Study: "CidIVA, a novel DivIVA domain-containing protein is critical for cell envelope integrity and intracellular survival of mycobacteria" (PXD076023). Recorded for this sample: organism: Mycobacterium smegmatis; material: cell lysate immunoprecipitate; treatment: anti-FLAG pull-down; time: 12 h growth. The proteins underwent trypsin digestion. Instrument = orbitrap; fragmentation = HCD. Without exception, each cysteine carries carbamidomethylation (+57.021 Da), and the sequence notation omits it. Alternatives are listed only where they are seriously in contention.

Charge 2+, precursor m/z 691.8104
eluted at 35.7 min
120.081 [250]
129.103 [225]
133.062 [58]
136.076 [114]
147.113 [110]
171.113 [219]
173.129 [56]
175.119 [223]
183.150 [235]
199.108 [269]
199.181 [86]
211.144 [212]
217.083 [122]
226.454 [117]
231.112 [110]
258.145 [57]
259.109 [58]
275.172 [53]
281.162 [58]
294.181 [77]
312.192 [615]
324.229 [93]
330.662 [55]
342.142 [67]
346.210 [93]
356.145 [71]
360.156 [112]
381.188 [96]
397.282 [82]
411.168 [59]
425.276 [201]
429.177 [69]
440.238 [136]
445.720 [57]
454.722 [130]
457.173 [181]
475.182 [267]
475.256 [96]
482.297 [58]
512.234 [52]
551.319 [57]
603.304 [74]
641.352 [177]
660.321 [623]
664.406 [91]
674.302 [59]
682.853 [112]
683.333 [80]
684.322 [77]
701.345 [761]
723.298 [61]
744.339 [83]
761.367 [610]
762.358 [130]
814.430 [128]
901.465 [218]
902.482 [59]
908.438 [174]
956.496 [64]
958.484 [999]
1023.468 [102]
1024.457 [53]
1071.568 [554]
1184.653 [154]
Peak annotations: y1 at 175.12, y3 at 440.24, y4 at 603.30, y5 at 660.32, y5++ at 330.66, y6 at 761.37, y6++ at 381.19, y7 at 908.44, y7++ at 454.72, y8 at 1023.47, y8++ at 512.23, b2 at 259.11, b3 at 360.16, b4 at 475.18, b6 at 723.30, y6-NH3 at 744.34, y7-H2O++ at 445.72, b3-H2O at 342.14, b4-H2O at 457.17, a2 at 231.11, Imm-F at 120.08, Imm-Y at 136.08
Peptide call: (-17.03)-QFTDFTGYQHR - 0.99
Modifications: cyclisation to pyroglutamate on the N-terminus; Elemental formula: C63H83N17O19; Calculated monoisotopic mass: 1381.6051 Da; Error: +0.8 ppm; Intensity explained: 34%; Backbone bonds with an ion: 8 of 10; Neutral mass: 1381.606 Da
Probable second peptide in the scan: TPLLGSLPEEAQK/2 at m/z 691.88, with y1 at 147.11, b2 at 199.11, y2 at 275.17, b3 at 312.19, y3 at 346.21, b4 at 425.28, b5 at 482.30, y6 at 701.35, y7 at 814.43, y8 at 901.47, y9 at 958.48, y10 at 1071.57, y11 at 1184.65